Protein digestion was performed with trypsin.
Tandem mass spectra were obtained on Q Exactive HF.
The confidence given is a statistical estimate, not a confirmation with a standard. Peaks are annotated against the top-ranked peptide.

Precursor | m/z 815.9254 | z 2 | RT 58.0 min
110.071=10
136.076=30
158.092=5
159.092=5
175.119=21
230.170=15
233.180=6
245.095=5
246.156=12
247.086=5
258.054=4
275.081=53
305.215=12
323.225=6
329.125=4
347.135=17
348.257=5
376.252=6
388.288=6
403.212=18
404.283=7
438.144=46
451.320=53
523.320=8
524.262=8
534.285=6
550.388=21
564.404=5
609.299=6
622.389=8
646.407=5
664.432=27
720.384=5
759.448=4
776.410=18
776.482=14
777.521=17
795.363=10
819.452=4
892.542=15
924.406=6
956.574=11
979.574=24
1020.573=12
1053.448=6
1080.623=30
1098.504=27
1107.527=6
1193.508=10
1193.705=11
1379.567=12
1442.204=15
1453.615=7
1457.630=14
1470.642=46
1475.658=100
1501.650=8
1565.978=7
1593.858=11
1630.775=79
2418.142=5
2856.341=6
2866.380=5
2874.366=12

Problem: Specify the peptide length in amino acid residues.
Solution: Length: 11 residues.

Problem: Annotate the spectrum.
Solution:
* 451.320 = y1
* 550.388 = y2
* 664.432 = y3
* 777.521 = y4
* 892.542 = y5
* 979.574 = y6
* 1080.623 = y7
* 1193.705 = y8
* 275.081 = b2
* 438.144 = b3
* 258.054 = b2-17
* 247.086 = a2
* 136.076 = Y immonium
* 305.215 = intact tag

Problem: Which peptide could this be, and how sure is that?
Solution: NC(cam)YLTSDLNVK(tmtpro)
Est. probability: 0.99

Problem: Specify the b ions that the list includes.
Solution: b2 and b3.

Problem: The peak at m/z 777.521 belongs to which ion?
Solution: The ion y4 accounts for m/z 777.521: the last 4 residues (LNVK), charge 1+.

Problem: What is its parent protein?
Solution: Serine/threonine-protein kinase LMTK2 (Lmtk2, D3ZBH5), residues 270 to 280.